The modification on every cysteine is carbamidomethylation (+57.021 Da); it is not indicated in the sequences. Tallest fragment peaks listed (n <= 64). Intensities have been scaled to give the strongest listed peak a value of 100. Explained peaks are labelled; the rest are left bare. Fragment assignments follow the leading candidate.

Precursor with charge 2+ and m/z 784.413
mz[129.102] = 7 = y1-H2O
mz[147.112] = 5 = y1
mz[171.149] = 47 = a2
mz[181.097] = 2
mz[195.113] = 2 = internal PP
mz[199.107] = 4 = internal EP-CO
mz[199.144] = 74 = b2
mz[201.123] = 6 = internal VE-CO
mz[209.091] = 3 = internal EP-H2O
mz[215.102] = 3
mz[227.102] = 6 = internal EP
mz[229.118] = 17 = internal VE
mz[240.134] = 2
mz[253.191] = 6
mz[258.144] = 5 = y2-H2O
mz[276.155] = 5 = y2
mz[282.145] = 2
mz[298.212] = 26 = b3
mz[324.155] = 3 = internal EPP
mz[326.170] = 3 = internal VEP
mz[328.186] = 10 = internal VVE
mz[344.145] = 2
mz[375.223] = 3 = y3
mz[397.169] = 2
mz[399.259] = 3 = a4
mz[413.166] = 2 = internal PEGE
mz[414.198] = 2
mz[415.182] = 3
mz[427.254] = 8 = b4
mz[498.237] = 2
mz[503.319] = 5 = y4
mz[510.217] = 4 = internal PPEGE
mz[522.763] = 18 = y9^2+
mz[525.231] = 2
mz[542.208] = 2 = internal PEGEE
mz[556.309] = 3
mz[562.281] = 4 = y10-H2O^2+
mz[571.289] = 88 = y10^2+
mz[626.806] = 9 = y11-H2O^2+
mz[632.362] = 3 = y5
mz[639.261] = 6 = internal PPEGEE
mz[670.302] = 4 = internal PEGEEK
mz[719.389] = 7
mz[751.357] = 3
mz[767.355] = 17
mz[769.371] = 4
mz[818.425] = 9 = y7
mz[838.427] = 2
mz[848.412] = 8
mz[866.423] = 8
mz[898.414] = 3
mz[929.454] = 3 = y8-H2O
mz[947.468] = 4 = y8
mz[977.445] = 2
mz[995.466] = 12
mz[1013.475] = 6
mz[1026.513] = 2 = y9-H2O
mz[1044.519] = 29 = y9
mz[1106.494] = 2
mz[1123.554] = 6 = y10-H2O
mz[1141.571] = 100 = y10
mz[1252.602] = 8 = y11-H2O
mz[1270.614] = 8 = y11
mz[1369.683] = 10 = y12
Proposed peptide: VVVEPPEGEEKVEK, probability 99%
Bonds covered: 11 of 13 | Protein: Chromodomain-helicase-DNA-binding protein 4 (CHD4, Q14839) | Precursor neutral mass: 1566.811 Da | Order taken from the database: G8-E9

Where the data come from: Species sampled: Homo sapiens. Protease: trypsin. Peptide fragmentation: HCD.